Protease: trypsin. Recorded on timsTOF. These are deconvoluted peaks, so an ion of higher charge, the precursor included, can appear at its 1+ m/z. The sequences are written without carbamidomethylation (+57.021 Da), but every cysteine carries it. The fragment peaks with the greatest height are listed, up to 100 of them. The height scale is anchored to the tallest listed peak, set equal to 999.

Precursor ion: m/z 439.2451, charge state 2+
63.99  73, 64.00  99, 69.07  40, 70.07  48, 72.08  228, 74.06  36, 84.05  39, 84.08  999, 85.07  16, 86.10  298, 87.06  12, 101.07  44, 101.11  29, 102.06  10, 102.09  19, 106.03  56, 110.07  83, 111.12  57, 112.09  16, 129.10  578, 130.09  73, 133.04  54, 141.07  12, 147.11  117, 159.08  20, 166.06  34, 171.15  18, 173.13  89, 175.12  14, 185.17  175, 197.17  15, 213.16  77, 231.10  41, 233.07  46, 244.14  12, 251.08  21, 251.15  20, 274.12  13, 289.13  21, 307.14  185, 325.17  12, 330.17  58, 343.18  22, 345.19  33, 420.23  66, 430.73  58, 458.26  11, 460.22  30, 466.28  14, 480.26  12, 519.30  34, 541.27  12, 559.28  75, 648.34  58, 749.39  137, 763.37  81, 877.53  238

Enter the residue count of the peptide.
It contains 7 residues.

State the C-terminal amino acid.
Lysine, symbol K.

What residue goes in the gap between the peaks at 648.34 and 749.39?
Spacing 101.05 -> threonine (T), residue mass 101.05.

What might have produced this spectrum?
{"KTEVLCK": 0.99}

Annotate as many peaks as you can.
84.08,imm(K-NH3)
129.10,y1-H2O
86.10,imm(L/I)
72.08,imm(V)
307.14,y2
749.39,y6
147.11,y1
130.09,y1-NH3
420.23,y3
648.34,y5
330.17,internal-TEV
430.73,p-NH3++
133.04,imm(C(cam))
84.05,imm(E-H2O)
74.06,imm(T)
519.30,y4
101.11,a1
289.13,y2-H2O
458.26,b4
102.06,imm(E)

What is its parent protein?
Carnitine O-palmitoyltransferase 2, mitochondrial (Cpt2, P52825), residues 79 to 85.